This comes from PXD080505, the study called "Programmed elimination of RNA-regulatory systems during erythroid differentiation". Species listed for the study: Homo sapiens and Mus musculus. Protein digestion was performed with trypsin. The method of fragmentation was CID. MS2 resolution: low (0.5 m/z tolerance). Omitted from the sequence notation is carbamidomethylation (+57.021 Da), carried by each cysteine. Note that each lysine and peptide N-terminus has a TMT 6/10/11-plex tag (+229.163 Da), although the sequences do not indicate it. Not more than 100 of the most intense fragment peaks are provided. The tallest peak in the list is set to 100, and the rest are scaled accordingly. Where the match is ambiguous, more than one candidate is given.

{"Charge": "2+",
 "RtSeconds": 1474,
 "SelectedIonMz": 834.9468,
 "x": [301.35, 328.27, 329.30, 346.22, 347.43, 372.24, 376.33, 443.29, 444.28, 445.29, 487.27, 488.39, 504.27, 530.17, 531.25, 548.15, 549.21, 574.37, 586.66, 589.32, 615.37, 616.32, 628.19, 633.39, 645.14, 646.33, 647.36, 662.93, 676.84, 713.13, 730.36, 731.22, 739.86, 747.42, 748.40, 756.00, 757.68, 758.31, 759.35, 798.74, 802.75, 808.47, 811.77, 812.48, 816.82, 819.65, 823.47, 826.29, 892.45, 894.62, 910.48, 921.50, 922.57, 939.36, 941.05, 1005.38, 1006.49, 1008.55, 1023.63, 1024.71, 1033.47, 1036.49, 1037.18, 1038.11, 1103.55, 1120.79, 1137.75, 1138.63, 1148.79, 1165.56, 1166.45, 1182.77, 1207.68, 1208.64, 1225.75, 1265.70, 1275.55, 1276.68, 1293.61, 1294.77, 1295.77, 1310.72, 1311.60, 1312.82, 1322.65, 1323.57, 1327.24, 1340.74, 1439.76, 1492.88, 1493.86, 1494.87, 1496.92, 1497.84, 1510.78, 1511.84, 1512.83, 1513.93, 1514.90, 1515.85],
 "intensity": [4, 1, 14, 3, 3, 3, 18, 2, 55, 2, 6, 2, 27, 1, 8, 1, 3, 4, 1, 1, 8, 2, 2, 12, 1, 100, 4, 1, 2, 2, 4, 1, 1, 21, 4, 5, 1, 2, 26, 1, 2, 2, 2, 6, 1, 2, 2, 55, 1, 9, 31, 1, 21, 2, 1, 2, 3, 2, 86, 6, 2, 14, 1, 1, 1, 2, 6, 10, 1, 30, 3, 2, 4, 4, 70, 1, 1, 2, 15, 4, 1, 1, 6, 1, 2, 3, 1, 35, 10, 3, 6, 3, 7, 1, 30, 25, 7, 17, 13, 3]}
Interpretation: VDSDLYNEQK (prob. 0.99)
Modified residues: only the fixed ones
Molecular formula: C67[13C]8H119N15[15N]2O25
Calculated mass: 1667.8772 Da
Bond coverage: 9 of 9
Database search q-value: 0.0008
Protein match: Interferon gamma inducible protein 47 (Ifi47, Q99M59)
Residues: 190-199
Measured neutral mass: 1667.879 Da
Residues the ladder does not order: none
Annotation: a1 = 301.35 | b1 = 329.30 | y1 = 376.33 | b2 = 444.28 | b2 M+1 = 445.29 | y2-NH3 = 487.27 | y2-NH3 M+1 = 488.39 | y2 = 504.27 | b3 = 531.25 | y3-H2O = 615.37 | y3 = 633.39 | b4 = 646.33 | b4 M+1 = 647.36 | y4-NH3 = 730.36 | y4-NH3 M+1 = 731.22 | y4 = 747.42 | y4 M+1 = 748.40 | b5 = 759.35 | precursor-H2O²⁺ = 826.29 | y5 = 910.48 | b6 = 922.57 | y6-NH3 = 1006.49 | y6 = 1023.63 | y6 M+1 = 1024.71 | b7 = 1036.49 | y7 = 1138.63 | b8 = 1165.56 | b8 M+1 = 1166.45 | y8-H2O = 1207.68 | y8-NH3 = 1208.64 | y8 = 1225.75 | b9-NH3 = 1276.68 | b9 = 1293.61 | b9 M+1 = 1294.77 | y9-NH3 = 1323.57 | y9 = 1340.74